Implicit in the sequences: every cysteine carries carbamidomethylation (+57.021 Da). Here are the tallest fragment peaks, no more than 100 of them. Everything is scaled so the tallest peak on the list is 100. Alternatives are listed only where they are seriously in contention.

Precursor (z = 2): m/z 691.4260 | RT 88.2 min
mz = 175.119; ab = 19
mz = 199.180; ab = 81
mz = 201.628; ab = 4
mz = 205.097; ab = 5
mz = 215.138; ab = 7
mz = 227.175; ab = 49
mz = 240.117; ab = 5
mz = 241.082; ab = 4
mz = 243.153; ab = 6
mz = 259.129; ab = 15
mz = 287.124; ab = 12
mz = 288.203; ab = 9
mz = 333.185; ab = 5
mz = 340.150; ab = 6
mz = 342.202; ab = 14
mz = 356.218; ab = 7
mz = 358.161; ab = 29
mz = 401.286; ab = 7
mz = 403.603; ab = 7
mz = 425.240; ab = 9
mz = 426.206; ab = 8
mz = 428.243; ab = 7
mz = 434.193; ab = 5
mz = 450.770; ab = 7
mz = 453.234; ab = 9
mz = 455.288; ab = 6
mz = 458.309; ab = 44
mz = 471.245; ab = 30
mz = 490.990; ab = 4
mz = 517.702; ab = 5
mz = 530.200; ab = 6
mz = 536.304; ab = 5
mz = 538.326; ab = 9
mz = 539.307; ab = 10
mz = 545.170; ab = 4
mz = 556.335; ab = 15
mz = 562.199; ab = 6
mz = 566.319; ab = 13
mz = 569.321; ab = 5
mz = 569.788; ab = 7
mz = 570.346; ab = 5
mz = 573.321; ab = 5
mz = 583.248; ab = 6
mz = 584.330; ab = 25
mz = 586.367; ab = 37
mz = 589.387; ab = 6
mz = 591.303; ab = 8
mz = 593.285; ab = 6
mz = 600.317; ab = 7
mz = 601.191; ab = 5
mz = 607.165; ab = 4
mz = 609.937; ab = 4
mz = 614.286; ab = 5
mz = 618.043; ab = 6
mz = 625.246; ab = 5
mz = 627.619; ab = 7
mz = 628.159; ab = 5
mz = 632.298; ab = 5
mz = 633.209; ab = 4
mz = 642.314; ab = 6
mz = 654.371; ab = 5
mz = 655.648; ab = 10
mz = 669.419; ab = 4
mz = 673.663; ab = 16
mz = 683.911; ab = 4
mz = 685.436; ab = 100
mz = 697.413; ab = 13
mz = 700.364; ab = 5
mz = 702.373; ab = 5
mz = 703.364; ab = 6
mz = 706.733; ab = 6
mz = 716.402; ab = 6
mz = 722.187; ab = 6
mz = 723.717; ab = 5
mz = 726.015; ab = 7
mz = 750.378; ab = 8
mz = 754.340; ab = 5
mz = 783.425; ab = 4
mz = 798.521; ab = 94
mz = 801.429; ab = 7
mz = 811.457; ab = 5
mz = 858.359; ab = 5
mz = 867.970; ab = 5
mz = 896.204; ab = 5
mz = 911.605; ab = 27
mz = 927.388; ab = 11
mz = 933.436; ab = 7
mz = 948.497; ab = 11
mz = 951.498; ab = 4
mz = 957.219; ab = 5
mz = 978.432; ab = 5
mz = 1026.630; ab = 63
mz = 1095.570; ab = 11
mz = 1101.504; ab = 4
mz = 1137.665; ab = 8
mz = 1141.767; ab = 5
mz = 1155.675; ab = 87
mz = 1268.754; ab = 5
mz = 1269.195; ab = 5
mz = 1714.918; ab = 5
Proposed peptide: LLEDLIVQGLLR
Probability correct: 99%
PTMs: none; Formula: C63H112N16O18; Calculated monoisotopic mass: 1380.8341 Da; Bonds covered: 11 of 11; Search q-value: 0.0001; Protein match: Vacuolar atp synthase subunit e, putative (TGME49_305290, S8EVC9); Organism: Toxoplasma gondii
Fragment matches: y1 at 175.119 | a2 at 199.180 | b2 at 227.175 | y2 at 288.203 | int. LED-H2O at 340.150 | int. DLI at 342.202 | b3 at 356.218 | int. LED at 358.161 | y3 at 401.286 | b4-H2O at 453.234 | y4 at 458.309 | b4 at 471.245 | a5 at 556.335 | b5-H2O at 566.319 | b5 at 584.330 | y5 at 586.367 | a6 at 669.419 | y6 at 685.436 | b6 at 697.413 | y7 at 798.521 | y8 at 911.605 | y9 at 1026.630 | y10-H2O at 1137.665 | y10 at 1155.675 | y11 at 1268.754

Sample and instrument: The sample was prepared from Toxoplasma gondii ME49. Proximity-labelling proteomics in Toxoplasma gondii to map protein neighbourhoods of the inner conoid. CF5-TurboID samples were compared with cytosolic TurboID controls, and N- and C-terminal ICAT TurboID fusions were compared with matching controls, with two to three biological replicates each. Biotinylated proteins enriched on streptavidin magnetic beads, separated by SDS-PAGE, in-gel reduced, alkylated and trypsin-digested; peptides analysed by LC-MS/MS on Orbitrap Astral and Orbitrap Eclipse. Conditions of this sample: extract: streptavidin enrichment of biotinylated proteins, in-gel tryptic digest. Proteolysis was carried out with trypsin.